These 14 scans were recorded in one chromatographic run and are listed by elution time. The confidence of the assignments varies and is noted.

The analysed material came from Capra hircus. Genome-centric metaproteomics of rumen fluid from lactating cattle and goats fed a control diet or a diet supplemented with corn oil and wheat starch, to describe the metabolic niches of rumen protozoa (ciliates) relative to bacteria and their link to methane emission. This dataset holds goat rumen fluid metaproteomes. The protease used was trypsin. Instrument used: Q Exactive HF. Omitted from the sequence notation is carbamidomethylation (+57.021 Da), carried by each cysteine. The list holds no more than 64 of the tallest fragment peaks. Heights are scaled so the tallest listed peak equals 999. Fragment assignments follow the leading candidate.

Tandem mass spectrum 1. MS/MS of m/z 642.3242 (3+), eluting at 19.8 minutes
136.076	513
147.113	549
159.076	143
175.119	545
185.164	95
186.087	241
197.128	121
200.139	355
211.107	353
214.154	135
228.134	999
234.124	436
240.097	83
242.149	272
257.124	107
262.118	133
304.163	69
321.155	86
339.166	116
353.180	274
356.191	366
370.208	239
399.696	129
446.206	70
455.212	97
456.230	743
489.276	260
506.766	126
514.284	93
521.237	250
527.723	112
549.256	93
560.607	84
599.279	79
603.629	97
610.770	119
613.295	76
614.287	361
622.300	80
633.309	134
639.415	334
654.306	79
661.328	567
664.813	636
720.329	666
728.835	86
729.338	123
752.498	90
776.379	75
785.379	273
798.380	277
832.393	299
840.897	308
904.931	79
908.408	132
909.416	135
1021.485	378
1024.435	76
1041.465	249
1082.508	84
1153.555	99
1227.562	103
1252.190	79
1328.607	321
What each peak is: a2 200.139, b2-NH3 211.107, internal QL-CO 214.154, b2 228.134, internal QL 242.149, internal QQ 257.124, b3-NH3 339.166, b3 356.191, internal QQL 370.208, y7^2 399.696, y8-NH3^2 455.212, y4 489.276, y9^2 521.237, y11^2 614.287, y6 661.328, y12^2 664.813, y13-NH3^2 720.329, y13^2 728.835, y13^2+i 729.338, y14-H2O^2 776.379, y14^2 785.379, y7 798.380, y15-NH3^2 840.897, y16-NH3^2 904.931, y8-NH3 909.416, y9-NH3 1024.435, y9 1041.465, y11 1227.562, y12 1328.607
Peptide matches:
- VQQLQTSVDQHGDSLRN (confident)

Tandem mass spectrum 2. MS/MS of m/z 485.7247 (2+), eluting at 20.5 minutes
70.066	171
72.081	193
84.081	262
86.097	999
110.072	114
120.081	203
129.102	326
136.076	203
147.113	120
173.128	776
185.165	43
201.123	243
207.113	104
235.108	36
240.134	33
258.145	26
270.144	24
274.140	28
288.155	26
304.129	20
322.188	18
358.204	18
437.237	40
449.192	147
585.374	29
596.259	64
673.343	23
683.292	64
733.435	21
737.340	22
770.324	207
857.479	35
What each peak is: immonium L/I 86.097, immonium F 120.081, a2 173.128, b2 201.123, internal SF-CO 207.113, internal SF 235.108, b3-H2O 270.144, b3 288.155, y4 449.192, y5 596.259, y6 683.292, y7 770.324
Peptide matches:
- SLSSFGGCR (confident)

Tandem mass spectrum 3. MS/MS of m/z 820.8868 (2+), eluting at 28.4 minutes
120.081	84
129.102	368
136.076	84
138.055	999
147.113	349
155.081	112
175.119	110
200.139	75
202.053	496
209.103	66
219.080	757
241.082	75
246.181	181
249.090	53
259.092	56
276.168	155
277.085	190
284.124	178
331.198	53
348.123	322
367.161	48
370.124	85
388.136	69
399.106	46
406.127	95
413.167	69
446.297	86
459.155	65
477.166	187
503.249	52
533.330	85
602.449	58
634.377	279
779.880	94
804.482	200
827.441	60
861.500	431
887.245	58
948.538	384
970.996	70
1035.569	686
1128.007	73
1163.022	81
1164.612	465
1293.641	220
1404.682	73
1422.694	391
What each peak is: y1-H2O 129.102, y1 147.113, b2-CH4SO 155.081, b2 219.080, internal EE-H2O 241.082, y2 246.181, internal M(+15.99)E-CO 249.090, internal EE 259.092, internal M(+15.99)E 277.085, b3-CH4SO 284.124, b3 348.123, internal EEE-H2O 370.124, internal EEE 388.136, internal M(+15.99)EE 406.127, b4-CH4SO 413.167, y4 446.297, b4-H2O 459.155, b4 477.166, y5 533.330, y6 634.377, y8 804.482, y9 861.500, y10 948.538, y11 1035.569, y12 1164.612, y13 1293.641, y14-H2O 1404.682, y14 1422.694
Peptide matches:
- AM(+15.99)EEESSGGITSSLVK (confident)

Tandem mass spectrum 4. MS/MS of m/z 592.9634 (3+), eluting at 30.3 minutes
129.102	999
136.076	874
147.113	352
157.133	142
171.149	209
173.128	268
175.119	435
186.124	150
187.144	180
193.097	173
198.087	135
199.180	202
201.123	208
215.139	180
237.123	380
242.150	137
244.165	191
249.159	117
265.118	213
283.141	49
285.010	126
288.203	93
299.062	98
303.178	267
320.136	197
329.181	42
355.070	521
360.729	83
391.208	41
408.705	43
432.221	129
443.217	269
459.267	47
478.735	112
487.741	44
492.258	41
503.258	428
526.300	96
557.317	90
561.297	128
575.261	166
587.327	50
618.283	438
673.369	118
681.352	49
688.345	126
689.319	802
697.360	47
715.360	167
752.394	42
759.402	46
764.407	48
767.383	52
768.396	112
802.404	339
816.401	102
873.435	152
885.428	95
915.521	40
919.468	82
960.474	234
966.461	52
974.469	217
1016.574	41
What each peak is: y1 175.119, y2 303.178, internal SLQ 329.181, b7^2 408.705, y3 432.221, b8-H2O^2 443.217, b9-H2O^2 478.735, b9^2 487.741, y4 503.258, b5 575.261, y5 618.283, b6 688.345, y6 689.319, y7 802.404, b7 816.401, y8 873.435, b8-H2O 885.428, y9 960.474, b9 974.469
Peptide matches:
- KQCASLQSAIADAEQR isolated at M+1 (confident)

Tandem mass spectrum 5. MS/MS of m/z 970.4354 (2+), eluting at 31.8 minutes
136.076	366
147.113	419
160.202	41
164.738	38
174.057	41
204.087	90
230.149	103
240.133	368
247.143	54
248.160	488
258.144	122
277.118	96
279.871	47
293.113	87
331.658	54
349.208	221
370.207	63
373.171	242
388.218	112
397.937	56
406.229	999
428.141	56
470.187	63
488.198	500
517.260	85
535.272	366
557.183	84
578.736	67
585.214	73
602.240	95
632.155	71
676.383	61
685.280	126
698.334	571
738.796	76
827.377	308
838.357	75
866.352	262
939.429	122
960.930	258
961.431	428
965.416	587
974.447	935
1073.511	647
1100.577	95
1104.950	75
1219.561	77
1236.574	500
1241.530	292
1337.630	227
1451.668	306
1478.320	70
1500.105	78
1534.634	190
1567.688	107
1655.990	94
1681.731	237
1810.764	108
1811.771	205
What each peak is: immonium Y 136.076, y1 147.113, a2 230.149, b2-H2O 240.133, internal VF 247.143, y2 248.160, b2 258.144, internal FE 277.118, internal EY 293.113, y3 349.208, b3 373.171, y4-H2O 388.218, y4 406.229, b4-H2O 470.187, b4 488.198, y5-H2O 517.260, y5 535.272, b5-NH3 585.214, b5 602.240, b6-H2O 685.280, y6 698.334, y7 827.377, a7 838.357, b7 866.352, precursor-H2O^2 960.930, precursor-H2O^2+i 961.431, b8 965.416, y8 974.447, y9 1073.511, y10-NH3 1219.561, y10 1236.574, b10 1241.530, y11 1337.630, y12 1451.668, y14 1681.731, y15 1810.764, y15+i 1811.771
Peptide matches:
- KEDDNTYVFEYEGTTK isolated at M+1 (confident)

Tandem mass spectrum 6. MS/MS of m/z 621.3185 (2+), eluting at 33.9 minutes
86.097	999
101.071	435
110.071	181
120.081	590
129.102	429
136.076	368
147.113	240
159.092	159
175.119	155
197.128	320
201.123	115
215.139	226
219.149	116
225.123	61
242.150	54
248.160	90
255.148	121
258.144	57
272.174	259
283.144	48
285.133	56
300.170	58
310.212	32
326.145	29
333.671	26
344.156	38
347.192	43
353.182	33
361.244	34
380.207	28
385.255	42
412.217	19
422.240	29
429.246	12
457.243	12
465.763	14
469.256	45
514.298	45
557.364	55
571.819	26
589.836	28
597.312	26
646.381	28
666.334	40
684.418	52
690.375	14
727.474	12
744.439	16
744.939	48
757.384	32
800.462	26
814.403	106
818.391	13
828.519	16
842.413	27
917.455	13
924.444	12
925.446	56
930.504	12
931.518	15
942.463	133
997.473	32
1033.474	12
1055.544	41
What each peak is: immonium L/I 86.097, immonium Q 101.071, immonium W 159.092, y1 175.119, y2 272.174, b2 300.170, y3 385.255, y4 514.298, y6 757.384, y7 814.403, y8-H2O 924.444, y8 942.463, y9 1055.544
Peptide matches:
- WLQGN(+0.98)QELPR (tentative)
- WLQGNQ(+0.98)ELPR (tentative)
The doubt is over which residue is modified.

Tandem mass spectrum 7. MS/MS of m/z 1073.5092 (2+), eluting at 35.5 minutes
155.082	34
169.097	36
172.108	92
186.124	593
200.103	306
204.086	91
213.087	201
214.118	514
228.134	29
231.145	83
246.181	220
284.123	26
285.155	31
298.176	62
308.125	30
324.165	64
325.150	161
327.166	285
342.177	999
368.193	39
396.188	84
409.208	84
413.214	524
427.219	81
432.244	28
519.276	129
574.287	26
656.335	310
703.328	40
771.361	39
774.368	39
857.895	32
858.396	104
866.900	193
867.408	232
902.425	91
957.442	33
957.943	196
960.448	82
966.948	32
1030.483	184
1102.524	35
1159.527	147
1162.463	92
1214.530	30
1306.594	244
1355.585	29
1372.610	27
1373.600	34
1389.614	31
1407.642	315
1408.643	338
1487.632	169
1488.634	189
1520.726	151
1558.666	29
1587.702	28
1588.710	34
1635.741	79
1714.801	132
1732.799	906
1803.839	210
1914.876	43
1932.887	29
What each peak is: internal AP 169.097, internal QA-CO 172.108, a2 186.124, internal QA 200.103, internal PD 213.087, b2 214.118, internal VQ 228.134, y2 246.181, internal APD 284.123, b3-H2O 324.165, b3-NH3 325.150, b3 342.177, b4-NH3 396.188, b4 413.214, internal PDIT 427.219, y4 432.244, y5 519.276, internal PDITF 574.287, y6 656.335, internal PDITFE 703.328, y7 771.361, y16-H2O^2 857.895, y8 858.396, y16^2 866.900, y16^2+i 867.408, y17^2 902.425, y18-H2O^2 957.442, y18-NH3^2 957.943, y10 1030.483, y11 1159.527, y12 1306.594, y13-H2O 1389.614, y13 1407.642, y13+i 1408.643, y14 1520.726, y15 1635.741, y16-H2O 1714.801, y16 1732.799, y17 1803.839, y18-NH3 1914.876
Peptide matches:
- NVQAPDITFEATSDHSADVK isolated at M+1 (confident)

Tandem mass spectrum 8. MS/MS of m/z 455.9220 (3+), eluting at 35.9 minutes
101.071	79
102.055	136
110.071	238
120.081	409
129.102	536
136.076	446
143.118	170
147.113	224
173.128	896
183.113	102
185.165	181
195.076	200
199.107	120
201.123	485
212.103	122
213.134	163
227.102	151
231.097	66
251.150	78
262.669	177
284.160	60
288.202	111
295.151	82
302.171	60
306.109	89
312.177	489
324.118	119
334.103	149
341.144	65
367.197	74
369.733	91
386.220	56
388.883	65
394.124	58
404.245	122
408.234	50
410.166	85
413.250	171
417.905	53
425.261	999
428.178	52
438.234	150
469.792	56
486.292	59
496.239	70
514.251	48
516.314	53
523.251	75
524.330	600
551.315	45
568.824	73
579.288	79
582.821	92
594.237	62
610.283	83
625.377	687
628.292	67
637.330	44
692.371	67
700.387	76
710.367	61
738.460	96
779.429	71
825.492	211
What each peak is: immonium E 102.055, immonium H 110.071, internal SI-CO 173.128, internal SI-H2O 183.113, b2-NH3 195.076, internal PE-CO 199.107, internal SI 201.123, b2 212.103, y3^2 213.134, internal PE 227.102, internal LH 251.150, y4^2 262.669, internal SLT-H2O 284.160, y2-NH3 295.151, internal SLT 302.171, y2 312.177, b3-NH3 324.118, b3 341.144, y6^2 369.733, y7-H2O^2 404.245, y3-NH3 408.234, b4-H2O 410.166, y7^2 413.250, y11^3 417.905, y3 425.261, b4 428.178, y8^2 469.792, internal PESIS 514.251, b5-H2O 523.251, y4 524.330, y10-H2O^2 568.824, b6-H2O 610.283, y5 625.377, b6 628.292, y6 738.460, y7 825.492
Peptide matches:
- NPESISLTVLHR (confident)

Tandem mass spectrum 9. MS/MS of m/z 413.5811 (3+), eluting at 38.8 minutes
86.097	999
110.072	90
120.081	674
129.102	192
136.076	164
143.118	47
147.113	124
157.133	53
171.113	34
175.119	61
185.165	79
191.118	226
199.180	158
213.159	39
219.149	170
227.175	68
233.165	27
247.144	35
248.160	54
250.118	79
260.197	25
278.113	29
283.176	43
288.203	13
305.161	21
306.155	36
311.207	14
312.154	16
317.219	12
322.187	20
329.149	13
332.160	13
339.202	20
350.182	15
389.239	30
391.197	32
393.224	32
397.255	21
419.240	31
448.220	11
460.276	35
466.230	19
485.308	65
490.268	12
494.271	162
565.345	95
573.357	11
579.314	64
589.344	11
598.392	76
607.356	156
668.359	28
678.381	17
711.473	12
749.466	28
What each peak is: immonium L/I 86.097, immonium H 110.072, y1-H2O 129.102, immonium Y 136.076, y1 147.113, a2 250.118, y2 260.197, b2 278.113, y5^2 283.176, internal PAH 306.155, internal AHL 322.187, b3 391.197, y3 397.255, internal LPAH 419.240, b4 490.268, y5 565.345, y7 749.466
Peptide matches:
- NYLVALPAHLK (fairly confident)

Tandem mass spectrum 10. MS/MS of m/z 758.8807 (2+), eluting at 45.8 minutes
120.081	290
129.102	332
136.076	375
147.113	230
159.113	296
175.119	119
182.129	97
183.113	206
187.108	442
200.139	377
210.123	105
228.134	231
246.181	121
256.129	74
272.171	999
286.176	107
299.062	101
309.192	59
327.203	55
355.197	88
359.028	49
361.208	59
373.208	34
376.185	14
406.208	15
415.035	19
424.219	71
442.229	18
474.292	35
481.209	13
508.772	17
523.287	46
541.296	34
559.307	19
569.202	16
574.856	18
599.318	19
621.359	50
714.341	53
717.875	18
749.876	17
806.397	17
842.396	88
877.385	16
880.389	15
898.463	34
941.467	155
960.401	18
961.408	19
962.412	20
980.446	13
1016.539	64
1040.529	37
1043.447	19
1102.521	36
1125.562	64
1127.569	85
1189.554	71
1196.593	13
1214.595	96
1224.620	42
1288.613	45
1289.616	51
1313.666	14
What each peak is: immonium F 120.081, y1-H2O 129.102, immonium Y 136.076, y1 147.113, a2 200.139, b2-H2O 210.123, b2 228.134, y2 246.181, internal VVS 286.176, b3-H2O 309.192, b3 327.203, y3 361.208, internal FLD 376.185, y4 474.292, y5 621.359, b8-H2O 877.385, y7 898.463, y9 1102.521, y10-CH4SO 1125.562, y10 1189.554, y11-CH4SO 1224.620, y11 1288.613, y11+i 1289.616
Peptide matches:
- QVVSGM(+15.99)NYFLDVK isolated at M+1 (confident)

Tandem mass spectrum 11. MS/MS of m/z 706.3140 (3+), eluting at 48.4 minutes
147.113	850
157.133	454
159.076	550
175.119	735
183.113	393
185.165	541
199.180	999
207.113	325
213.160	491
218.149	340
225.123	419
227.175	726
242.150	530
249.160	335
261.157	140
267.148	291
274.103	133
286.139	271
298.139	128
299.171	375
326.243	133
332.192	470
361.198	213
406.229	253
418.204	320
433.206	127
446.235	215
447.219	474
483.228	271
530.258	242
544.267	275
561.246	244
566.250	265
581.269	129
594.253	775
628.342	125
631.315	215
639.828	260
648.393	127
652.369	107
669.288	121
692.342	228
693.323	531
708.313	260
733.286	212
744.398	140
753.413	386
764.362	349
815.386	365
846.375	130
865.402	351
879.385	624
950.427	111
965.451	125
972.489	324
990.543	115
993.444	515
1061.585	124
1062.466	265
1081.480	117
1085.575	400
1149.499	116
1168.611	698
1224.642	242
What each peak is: y1 147.113, y2 218.149, a2 267.148, internal SAD 274.103, internal GDL 286.139, y3 332.192, internal FGDL 433.206, y4 447.219, y5-CH4SO 530.258, b4 561.246, y5 594.253, y6 693.323, b5 708.313, y7 764.362, y8-CH4SO 815.386, y8 879.385, y9 950.427, a8 965.451, b8 993.444, b9-H2O 1062.466, b10-H2O 1149.499
Peptide matches:
- FFEHFGDLSSADAVM(+15.99)N(+0.98)NAK (fairly confident)
- FFEHFGDLSSADAVM(+15.99)NN(+0.98)AK (doubtful)
The doubt is over which residue is modified.

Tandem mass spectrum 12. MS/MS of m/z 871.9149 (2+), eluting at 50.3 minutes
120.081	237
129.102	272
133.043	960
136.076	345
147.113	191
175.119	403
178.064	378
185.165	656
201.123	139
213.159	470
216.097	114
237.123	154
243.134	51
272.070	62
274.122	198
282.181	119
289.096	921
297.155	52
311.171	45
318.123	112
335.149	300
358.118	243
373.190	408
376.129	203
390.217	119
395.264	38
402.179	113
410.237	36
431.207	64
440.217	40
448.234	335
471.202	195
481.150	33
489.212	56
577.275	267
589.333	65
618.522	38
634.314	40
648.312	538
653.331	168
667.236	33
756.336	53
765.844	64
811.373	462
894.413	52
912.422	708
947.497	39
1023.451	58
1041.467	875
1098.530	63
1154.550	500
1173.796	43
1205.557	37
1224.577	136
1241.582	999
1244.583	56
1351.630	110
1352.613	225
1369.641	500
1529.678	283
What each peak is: immonium C(cam) 133.043, immonium Y 136.076, y1 175.119, a2 185.165, internal SL 201.123, b2 213.159, internal QS 216.097, internal LE 243.134, internal LC 274.122, internal CQ 289.096, y2-NH3 318.123, y2 335.149, internal CQS-H2O 358.118, b3 373.190, internal CQS 376.129, internal LCQ 402.179, y3-NH3 431.207, y3 448.234, internal LCQS 489.212, y4 577.275, y5 648.312, y12-H2O^2 756.336, y6 811.373, y7-H2O 894.413, y7 912.422, y8-H2O 1023.451, y8 1041.467, y9 1154.550, y10 1241.582, y11-H2O 1351.630, y11-NH3 1352.613, y11 1369.641, y12 1529.678
Peptide matches:
- VLCQSLETYAELCR isolated at M+1 (confident)

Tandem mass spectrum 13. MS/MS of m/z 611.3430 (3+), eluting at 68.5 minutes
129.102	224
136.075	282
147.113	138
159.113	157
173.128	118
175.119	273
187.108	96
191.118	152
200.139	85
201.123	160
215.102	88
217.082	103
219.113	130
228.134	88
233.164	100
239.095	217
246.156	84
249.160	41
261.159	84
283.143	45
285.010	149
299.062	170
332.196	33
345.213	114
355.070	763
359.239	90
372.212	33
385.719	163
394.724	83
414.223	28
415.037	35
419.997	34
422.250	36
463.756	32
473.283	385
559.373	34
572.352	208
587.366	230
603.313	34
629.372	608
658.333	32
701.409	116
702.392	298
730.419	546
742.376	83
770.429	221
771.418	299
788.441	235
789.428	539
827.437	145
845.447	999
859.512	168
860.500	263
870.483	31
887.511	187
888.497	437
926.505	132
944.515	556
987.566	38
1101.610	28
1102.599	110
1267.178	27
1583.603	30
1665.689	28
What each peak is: internal SV-CO 159.113, y1 175.119, internal SV 187.108, internal LN-CO 200.139, internal VD 215.102, internal DT 217.082, internal LN 228.134, y2 246.156, y3 359.239, b7-H2O^2 385.719, b7^2 394.724, y8-H2O^2 414.223, y9-H2O^2 463.756, y4 473.283, a5 559.373, y5 572.352, b5 587.366, y6 629.372, b6 701.409, y7 730.419, b7-H2O 770.429, b7-NH3 771.418, b7 788.441, y8-H2O 827.437, y8 845.447, a8 859.512, b8-NH3 870.483, b8 887.511, y9-H2O 926.505, y9 944.515, b10 1101.610
Peptide matches:
- RFGLLNSVVDTGVNLAR isolated at M+1 (tentative)
- RFGLLN(+0.98)SVVDTGVNLAR (doubtful)
Either deamidation, or the instrument picked a heavier isotope.

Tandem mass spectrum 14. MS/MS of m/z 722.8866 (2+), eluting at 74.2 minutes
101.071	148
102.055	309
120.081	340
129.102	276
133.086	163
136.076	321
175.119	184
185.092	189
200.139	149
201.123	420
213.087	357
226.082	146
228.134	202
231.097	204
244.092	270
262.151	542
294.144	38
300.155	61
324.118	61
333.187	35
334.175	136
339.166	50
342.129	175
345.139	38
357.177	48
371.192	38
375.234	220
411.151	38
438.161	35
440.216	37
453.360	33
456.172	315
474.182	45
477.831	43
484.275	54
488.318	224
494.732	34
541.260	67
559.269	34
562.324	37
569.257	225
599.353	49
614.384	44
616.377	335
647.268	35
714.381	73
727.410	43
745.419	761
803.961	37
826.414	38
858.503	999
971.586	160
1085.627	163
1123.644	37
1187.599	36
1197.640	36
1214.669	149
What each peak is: immonium Q 101.071, a1 102.055, y1 175.119, internal NL-CO 200.139, internal IS 201.123, b2-H2O 213.087, internal EN-H2O 226.082, internal NL 228.134, b2 231.097, internal EN 244.092, y2 262.151, internal ENL-H2O 339.166, b3-H2O 342.129, internal TEN 345.139, internal ENL 357.177, internal LEQ 371.192, y3 375.234, b4-H2O 456.172, b4 474.182, internal LLEQ 484.275, y4 488.318, b5-H2O 569.257, y5-NH3 599.353, y5 616.377, y6-H2O 727.410, y6 745.419, y7 858.503, y8 971.586, y9 1085.627, y10-NH3 1197.640, y10 1214.669
Peptide matches:
- ETENLLEQLISR (confident)